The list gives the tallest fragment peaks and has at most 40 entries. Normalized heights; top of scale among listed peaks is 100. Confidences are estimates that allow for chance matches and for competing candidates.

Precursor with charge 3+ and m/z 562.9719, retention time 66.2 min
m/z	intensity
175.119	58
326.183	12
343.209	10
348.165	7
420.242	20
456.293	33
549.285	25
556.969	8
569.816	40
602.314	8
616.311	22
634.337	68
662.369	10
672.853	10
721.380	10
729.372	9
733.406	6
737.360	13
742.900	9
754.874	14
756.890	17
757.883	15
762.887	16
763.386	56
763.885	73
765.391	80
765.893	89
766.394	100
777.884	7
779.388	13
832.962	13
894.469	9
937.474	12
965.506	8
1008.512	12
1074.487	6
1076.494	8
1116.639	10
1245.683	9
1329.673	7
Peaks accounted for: nothing assigned
Leading candidate: none found
Neutral mass: 1685.894 Da

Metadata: Sample from Saccharomyces cerevisiae. Conditions of this sample: strain: W303; material: cells; genotype: wild type; medium: YEPD (yeast extract, peptone, glucose); method: TMT isobaric labelling. Peptides were produced with trypsin as the protease. These are HCD spectra.